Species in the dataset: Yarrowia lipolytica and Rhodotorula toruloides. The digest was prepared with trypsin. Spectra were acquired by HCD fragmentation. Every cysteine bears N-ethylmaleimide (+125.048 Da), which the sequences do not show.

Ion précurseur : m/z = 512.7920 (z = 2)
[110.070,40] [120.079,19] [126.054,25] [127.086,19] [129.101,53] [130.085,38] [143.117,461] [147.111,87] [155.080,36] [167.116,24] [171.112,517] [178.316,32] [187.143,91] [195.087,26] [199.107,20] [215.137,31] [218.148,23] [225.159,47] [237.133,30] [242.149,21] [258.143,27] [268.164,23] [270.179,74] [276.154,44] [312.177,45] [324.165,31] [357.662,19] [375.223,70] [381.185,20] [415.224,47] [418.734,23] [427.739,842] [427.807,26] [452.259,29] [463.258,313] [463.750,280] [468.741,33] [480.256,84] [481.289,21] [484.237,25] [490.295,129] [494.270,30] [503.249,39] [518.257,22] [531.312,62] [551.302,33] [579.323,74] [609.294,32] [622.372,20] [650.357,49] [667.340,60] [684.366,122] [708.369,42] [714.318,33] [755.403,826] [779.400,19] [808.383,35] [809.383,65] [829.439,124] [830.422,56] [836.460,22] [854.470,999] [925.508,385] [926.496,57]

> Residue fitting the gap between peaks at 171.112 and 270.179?
A gap of 99.067 fits valine (V), residue mass 99.068.

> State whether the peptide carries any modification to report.
Yes, the peptide bears oxidation on H5.

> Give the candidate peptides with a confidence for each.
VAVAH[Oxidation]GVVEK (confidence 90%)

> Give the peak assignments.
{"110.070": "immonium H", "129.101": "y1-H2O", "130.085": "y1-NH3", "143.117": "a2", "147.111": "y1", "171.112": "b2", "242.149": "internal AVA", "258.143": "y2-H2O", "270.179": "b3", "276.154": "y2", "324.165": "internal VAH[Oxidation]", "375.223": "y3", "381.185": "internal VAH[Oxidation]G", "418.734": "y8-H2O^2", "427.739": "y8^2", "463.258": "y9^2", "494.270": "b5", "531.312": "y5", "650.357": "b7", "667.340": "y6-NH3", "684.366": "y6", "755.403": "y7", "836.460": "y8-H2O", "854.470": "y8", "925.508": "y9"}

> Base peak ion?
The peak at m/z 854.470 is the ion y8, which here means the last 8 residues (VAHGVVEK), charge 1+.

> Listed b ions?
b2, b3, b5 and b7.

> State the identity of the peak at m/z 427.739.
The signal at m/z 427.739 is annotated y8^2: the last 8 residues (VAHGVVEK), charge 2+.